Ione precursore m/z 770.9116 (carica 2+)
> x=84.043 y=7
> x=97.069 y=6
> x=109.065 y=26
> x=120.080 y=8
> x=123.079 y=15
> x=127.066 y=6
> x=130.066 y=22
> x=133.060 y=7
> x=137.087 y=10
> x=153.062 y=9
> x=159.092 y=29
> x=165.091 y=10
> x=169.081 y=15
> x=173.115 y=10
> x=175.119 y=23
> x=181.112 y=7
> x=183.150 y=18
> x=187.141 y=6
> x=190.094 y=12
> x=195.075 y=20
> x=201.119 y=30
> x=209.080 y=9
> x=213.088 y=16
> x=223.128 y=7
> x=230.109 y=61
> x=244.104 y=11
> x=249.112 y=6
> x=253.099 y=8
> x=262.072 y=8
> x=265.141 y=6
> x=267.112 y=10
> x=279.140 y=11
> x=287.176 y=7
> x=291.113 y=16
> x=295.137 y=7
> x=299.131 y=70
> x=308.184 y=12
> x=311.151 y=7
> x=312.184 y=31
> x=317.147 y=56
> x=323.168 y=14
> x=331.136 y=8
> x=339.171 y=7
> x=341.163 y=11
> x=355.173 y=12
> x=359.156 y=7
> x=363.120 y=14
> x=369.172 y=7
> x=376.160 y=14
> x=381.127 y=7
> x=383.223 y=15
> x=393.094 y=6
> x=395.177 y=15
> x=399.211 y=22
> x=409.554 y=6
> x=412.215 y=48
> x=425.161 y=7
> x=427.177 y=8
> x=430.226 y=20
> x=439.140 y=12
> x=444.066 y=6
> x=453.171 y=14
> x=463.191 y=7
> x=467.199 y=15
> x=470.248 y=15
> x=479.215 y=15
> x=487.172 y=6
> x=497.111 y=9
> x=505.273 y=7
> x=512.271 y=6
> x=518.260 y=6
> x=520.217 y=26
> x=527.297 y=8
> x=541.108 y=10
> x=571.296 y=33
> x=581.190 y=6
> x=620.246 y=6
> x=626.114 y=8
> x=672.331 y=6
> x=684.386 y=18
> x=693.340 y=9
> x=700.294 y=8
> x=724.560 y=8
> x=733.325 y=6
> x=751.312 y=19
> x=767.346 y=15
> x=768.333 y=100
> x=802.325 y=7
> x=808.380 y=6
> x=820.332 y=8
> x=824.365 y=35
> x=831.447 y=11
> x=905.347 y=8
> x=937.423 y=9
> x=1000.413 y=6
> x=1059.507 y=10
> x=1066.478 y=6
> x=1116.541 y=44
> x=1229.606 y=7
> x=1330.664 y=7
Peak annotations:
ion	m/z
Imm-F	120.08
y1+	175.12
a2+	183.15
y3+	399.21
y4+	470.25
y5+	571.30
y6+	684.39
y7+	831.45
Matches: {"PITLGNNFLTASHR": 0.90}
PTMs: none
Formula: C68H109N21O20
Theoretical neutral mass: 1539.8158 Da
Mass error: -4.6 ppm
Protein match: Ankyrin repeat domain-containing protein 55 (ANKRD55, Q3KP44)
Protein's organism: Homo sapiens
Measured neutral mass: 1539.809 Da
Termini: one end was not made by the enzyme

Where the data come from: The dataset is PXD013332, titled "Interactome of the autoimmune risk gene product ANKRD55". This sample is of Homo sapiens origin. FLAG immunoprecipitation; SDS-PAGE with SYPRO Ruby staining; whole lanes cut into gel pieces; in-gel trypsin digestion; nanoAcquity UPLC with BEH130 C18 column, 60 min gradient; LTQ Orbitrap XL DDA with CID top 6; some samples TiO2 phosphopeptide enrichment. Sample details: strain: HEK293; material: cells; genotype: overexpression of FLAG-ANKRD55 isoform 001; extract: total protein extract, FLAG immunoprecipitate; method: nanoLC-MS/MS, LTQ Orbitrap XL, DDA CID. The sample was digested using trypsin. Note that fragmentation was by CID.